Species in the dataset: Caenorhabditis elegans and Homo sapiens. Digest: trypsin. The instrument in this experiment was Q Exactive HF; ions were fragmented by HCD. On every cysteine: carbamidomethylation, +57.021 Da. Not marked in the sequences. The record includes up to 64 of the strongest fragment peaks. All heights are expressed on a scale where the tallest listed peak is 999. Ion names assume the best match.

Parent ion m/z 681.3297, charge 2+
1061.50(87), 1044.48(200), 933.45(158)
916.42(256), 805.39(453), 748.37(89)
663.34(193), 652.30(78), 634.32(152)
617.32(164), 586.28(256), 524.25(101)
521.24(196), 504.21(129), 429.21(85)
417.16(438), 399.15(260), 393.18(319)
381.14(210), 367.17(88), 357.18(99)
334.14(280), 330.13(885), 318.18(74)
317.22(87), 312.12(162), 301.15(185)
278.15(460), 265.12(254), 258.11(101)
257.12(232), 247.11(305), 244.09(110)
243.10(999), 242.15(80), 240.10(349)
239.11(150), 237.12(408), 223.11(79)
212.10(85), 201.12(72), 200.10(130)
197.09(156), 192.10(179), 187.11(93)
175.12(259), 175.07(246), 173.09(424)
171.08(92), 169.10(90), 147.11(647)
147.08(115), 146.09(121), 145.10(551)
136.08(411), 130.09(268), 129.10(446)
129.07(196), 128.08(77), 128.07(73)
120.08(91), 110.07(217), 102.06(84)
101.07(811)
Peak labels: 147.11 = y1 +K; 278.15 = y2 +M; 393.18 = y3 +D; 521.24 = y4 +Q; 634.32 = y5 +L; 748.37 = y6 +N; 805.39 = y7 +G; 933.45 = y8 +Q; 1061.50 = y9 +Q; 173.09 = b2 +TA; 301.15 = b3 +Q; 429.21 = b4 +Q; 129.10 = y1-H2O; 130.09 = y1-NH3; 504.21 = y4-NH3; 916.42 = y8-NH3; 1044.48 = y9-NH3; 586.28 = y10-H2O++; 145.10 = a2; 357.18 = LQD internal; 101.07 = imm(Q)
Call: TAQQQGNLQDMK, 0.99
PTMs: none | Chemical formula: C54H92N18O21S | Calculated monoisotopic mass: 1360.6405 Da | Bonds covered: 10 of 11 | Protein match: t-SNARE coiled-coil homology domain-containing protein (syx-7, O62236) | Location: 146-157 | Species: Caenorhabditis elegans | Specificity: one end was not made by the enzyme | Stretches of unproven order: T1-A2